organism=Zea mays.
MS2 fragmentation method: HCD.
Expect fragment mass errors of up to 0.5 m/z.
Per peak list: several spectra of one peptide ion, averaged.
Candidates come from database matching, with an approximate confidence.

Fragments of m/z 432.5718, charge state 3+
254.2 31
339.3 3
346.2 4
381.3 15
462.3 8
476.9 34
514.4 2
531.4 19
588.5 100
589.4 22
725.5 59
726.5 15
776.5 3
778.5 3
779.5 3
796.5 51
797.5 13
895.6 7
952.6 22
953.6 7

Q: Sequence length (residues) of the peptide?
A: Residues: 12.

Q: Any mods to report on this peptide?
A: None to report.

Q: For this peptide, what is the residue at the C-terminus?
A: R (arginine).

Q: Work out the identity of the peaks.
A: 476.9 -> y9++ | 514.4 -> y4-NH3 | 531.4 -> y4 | 588.5 -> y5 | 589.4 -> y5 M+1 | 725.5 -> y6 | 726.5 -> y6 M+1 | 779.5 -> y7-NH3 | 796.5 -> y7 | 797.5 -> y7 M+1 | 895.6 -> y8 | 952.6 -> y9 | 953.6 -> y9 M+1

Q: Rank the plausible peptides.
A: VFPGVAHGWAVR
Confidence: 0.99
Close rivals: none close

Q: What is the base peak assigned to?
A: The peak at m/z 588.5 comes from y5, that is, the last 5 residues (GWAVR), charge 1+.

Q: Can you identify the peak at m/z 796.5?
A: m/z 796.5 is due to y7, that is, the last 7 residues (AHGWAVR), charge 1+.

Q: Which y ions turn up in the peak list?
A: y4, y5, y6, y7, y8 and y9.